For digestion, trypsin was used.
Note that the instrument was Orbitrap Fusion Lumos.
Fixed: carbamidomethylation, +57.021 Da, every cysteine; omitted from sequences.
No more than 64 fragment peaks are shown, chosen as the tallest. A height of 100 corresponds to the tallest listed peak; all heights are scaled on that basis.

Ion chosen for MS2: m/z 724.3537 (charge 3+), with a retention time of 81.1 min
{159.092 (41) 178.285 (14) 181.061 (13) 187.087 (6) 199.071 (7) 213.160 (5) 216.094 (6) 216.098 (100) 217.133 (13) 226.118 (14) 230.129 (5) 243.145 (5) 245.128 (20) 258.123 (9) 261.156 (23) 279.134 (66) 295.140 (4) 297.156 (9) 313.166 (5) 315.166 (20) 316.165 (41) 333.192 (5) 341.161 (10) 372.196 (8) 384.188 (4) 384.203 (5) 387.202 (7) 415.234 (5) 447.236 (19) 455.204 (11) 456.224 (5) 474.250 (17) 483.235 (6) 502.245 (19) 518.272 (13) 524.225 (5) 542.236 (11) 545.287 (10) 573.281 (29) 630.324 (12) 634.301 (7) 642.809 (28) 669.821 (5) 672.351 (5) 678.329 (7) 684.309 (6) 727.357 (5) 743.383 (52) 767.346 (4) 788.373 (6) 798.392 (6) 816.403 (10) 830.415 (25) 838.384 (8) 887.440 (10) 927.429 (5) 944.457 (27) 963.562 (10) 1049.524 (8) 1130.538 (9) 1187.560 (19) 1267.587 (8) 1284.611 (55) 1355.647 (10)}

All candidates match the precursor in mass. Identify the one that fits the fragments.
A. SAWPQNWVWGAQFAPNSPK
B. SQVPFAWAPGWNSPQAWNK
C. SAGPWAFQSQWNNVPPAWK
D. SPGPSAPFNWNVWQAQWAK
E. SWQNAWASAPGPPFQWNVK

Option B: SQVPFAWAPGWNSPQAWNK. Per candidate, the matched b and y ions number 1 for A, 18 for B, 2 for C, 0 for D and 0 for E.

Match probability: 99%
Matched peaks: 159.092 -> imm. W; 199.071 -> b2-NH3; 216.098 -> b2; 217.133 -> PF-CO internal; 226.118 -> PQ internal; 230.129 -> AW-CO internal; 243.145 -> y2-H2O; 245.128 -> PF internal; 258.123 -> AW internal; 261.156 -> y2; 297.156 -> b3-H2O; 315.166 -> b3; 316.165 -> PFA internal; 341.161 -> PGW internal; 372.196 -> y6++; 384.188 -> SPQA internal; 415.234 -> VPFA internal; 447.236 -> y3; 455.204 -> PGWN internal; 483.235 -> PQAW internal; 502.245 -> PFAW internal; 518.272 -> y4; 542.236 -> PGWNS internal; 573.281 -> PFAWA internal; 630.324 -> b6; 634.301 -> y11-NH3++; 642.809 -> y11++; 669.821 -> y12-NH3++; 678.329 -> y12++; 743.383 -> y6; 798.392 -> b7-H2O; 816.403 -> b7; 830.415 -> y7; 887.440 -> b8; 927.429 -> y8-NH3; 944.457 -> y8; 1130.538 -> y9; 1187.560 -> y10; 1267.587 -> y11-NH3; 1284.611 -> y11; 1355.647 -> y12